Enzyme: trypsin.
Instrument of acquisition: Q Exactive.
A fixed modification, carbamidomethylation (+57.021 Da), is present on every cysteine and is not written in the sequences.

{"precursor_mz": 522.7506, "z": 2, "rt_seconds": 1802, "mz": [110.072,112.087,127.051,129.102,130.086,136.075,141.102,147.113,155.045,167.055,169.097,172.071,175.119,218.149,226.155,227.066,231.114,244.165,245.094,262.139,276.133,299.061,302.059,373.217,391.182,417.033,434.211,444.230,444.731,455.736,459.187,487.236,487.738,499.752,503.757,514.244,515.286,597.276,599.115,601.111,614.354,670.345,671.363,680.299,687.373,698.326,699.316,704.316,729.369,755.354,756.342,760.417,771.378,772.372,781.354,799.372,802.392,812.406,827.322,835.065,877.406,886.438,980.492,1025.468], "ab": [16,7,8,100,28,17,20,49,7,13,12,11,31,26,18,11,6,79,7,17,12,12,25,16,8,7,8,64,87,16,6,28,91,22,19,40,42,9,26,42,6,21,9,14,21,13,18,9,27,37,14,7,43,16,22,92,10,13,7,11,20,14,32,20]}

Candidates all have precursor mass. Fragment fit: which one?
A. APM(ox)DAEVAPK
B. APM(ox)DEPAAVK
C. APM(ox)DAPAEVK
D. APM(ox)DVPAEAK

D, APM(ox)DVPAEAK.

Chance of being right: 0.90
Assignments: {"y1-H2O": 129.102, "y1-NH3": 130.086, "a2": 141.102, "y1": 147.113, "b2": 169.097, "y2": 218.149, "y9++": 487.236, "p-NH3++": 514.244, "y5": 515.286, "y6": 614.354, "b7-H2O": 680.299, "b7": 698.326, "y7": 729.369}